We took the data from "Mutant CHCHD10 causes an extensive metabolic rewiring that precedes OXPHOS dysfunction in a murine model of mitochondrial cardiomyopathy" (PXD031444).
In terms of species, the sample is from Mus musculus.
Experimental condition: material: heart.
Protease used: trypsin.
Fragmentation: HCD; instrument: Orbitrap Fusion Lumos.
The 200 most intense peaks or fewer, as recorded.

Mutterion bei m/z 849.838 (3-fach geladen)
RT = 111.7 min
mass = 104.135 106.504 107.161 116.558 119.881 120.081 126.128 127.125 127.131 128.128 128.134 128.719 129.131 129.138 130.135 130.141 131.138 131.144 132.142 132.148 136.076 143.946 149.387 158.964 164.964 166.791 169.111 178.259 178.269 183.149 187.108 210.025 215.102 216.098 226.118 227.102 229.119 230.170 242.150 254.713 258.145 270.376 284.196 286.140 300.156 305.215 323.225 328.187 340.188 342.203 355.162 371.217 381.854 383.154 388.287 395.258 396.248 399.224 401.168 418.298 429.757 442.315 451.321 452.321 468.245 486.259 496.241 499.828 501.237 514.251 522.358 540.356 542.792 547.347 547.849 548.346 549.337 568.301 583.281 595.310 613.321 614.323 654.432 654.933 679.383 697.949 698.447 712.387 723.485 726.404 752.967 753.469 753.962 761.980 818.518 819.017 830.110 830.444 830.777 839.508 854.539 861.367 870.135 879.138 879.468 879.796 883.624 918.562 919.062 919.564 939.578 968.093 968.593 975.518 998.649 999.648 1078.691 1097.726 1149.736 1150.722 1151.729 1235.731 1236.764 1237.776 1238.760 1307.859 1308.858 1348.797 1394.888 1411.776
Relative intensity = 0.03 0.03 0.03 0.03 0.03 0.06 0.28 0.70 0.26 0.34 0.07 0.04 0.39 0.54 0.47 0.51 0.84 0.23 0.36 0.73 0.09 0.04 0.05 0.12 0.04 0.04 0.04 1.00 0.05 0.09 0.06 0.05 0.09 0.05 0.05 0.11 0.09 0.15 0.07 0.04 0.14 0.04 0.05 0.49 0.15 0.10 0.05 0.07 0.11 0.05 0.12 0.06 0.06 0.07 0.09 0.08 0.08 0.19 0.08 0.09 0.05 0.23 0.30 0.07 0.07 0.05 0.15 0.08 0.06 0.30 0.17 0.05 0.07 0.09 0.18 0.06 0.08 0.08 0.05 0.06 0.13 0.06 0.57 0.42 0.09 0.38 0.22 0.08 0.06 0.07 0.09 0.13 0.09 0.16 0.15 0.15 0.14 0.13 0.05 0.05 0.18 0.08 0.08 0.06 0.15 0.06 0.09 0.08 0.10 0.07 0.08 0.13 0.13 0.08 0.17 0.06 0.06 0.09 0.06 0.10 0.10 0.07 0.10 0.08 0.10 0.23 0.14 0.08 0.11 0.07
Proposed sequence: DGLLDVVEALQSPLVDK[TMTpro]K[TMTpro]
Match confidence: 99%
Modifications: a TMTpro tag on K17 and a TMTpro tag on K18
Formula: C102[13C]14H197N23[15N]4O35
Calculated monoisotopic mass: 2546.4816 Da
Matched intensity: 66%
Bonds covered: 13 of 17
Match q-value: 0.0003
Taxon: Mus musculus
Neutral mass: 2546.492 Da
Stretches of unproven order: D1-L3, E8-A9, P13-L14
Annotated peaks: reporter (126.128), reporter (127.125), reporter (127.131), reporter (128.128), reporter (128.134), reporter (129.131), reporter (129.138), reporter (130.135), reporter (130.141), reporter (131.138), reporter (131.144), reporter (132.142), reporter (132.148), int(DV-CO) (187.108), int(DV) (215.102), int(QS) (216.098), int(LD) (229.119), int(LQ) (242.150), a3 (258.145), int(GLL) (284.196), b3 (286.140), int(VEA) (300.156), whole tag (305.215), int(LDV) (328.187), int(LLD) (342.203), b4 (399.224), y2²⁺ (442.315), y1 (451.321), y1 iso1 (452.321), a5 (486.259), b5-H2O (496.241), y3²⁺ (499.828), b5 (514.251), y4-H2O²⁺ (540.356), b6-H2O (595.310), b6 (613.321), b6 iso1 (614.323), y6²⁺ (654.432), y6²⁺ iso1 (654.933), y7²⁺ (697.949), y7²⁺ iso1 (698.447), b7 (712.387), y8-H2O²⁺ (752.967), y8-NH3²⁺ (753.469), y8²⁺ (761.980), y9²⁺ (818.518), y9²⁺ iso1 (819.017), y2 (883.624), y11²⁺ (918.562), y11²⁺ iso1 (919.062), y11²⁺ iso2 (919.564), y12²⁺ (968.093), y12²⁺ iso1 (968.593), y3 (998.649), y3 iso1 (999.648), y4 (1097.726), y6 (1307.859), y6 iso1 (1308.858), y7 (1394.888)